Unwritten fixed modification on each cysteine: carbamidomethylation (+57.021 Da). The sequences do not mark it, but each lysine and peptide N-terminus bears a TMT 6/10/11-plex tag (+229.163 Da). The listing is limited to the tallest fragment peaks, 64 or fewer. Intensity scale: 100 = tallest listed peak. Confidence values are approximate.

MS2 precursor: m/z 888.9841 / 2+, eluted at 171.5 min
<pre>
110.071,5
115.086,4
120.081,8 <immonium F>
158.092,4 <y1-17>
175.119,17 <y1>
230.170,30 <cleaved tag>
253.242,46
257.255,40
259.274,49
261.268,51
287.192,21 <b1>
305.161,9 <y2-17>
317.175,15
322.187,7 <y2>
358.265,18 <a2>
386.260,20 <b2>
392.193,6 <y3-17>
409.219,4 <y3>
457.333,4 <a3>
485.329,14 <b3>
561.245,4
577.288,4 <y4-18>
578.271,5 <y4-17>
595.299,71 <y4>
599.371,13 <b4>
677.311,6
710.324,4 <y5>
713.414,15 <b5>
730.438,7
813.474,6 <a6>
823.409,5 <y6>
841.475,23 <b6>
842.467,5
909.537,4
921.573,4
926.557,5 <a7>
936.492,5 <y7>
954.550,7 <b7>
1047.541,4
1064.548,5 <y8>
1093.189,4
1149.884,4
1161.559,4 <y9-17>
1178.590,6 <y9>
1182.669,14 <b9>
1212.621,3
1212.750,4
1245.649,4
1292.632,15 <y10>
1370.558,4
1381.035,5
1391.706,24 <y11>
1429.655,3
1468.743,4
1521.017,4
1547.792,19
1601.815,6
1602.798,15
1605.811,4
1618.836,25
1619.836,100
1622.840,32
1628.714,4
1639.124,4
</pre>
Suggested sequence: GVVNNQILDWSFR (confidence 0.99)
Share of listed intensity explained: 45%
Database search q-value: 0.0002
Observed mass: 1775.954 Da

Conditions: Taxon: Mytilus galloprovincialis. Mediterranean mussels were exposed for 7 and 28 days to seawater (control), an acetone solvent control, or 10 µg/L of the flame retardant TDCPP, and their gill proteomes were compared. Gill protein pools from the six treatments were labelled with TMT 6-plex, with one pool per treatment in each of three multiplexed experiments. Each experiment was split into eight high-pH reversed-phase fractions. The sample: run type: fraction series; material: gills; mixed conditions: control, solvent control (acetone) and TDCPP 10 µg/L at 7 and 28 days; extract: high pH reversed-phase peptide fraction; fraction: fraction 7. Protein cleavage by trypsin. Acquisition was done on LTQ Orbitrap Elite.